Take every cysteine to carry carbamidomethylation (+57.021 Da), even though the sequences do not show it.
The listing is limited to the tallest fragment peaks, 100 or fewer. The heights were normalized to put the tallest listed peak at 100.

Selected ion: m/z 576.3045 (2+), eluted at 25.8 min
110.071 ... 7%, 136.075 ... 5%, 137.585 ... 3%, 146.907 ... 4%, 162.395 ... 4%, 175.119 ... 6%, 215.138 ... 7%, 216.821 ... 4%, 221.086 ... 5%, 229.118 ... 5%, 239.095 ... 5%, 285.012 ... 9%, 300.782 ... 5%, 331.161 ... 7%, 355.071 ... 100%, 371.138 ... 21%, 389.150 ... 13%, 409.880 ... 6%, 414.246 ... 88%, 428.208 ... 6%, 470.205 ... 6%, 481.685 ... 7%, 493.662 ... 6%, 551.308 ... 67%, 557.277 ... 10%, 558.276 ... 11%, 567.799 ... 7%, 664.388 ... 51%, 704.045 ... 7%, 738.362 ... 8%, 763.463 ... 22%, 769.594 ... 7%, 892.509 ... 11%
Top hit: QMQ(+0.98)VLHPAAR
Estimated confidence: 65%
Also possible: Q(+0.98)MQVLHPAAR (confidence 35%)
Protein match: T-complex protein 1 subunit delta (CCT4, P50991)
Protein's organism: Homo sapiens
Precursor neutral mass: 1150.594 Da
Ion assignments for the first candidate: 110.071 -> imm. H, 175.119 -> y1, 229.118 -> internal-Q(+0.98)V, 371.138 -> b3-H2O, 389.150 -> b3, 414.246 -> y4, 470.205 -> b4-H2O, 551.308 -> y5, 567.799 -> precursor-NH3^2+, 664.388 -> y6, 738.362 -> b6, 763.463 -> y7, 892.509 -> y8

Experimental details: Sample organism: Homo sapiens. The peptides result from digestion with trypsin. The peptide ions were fragmented by HCD.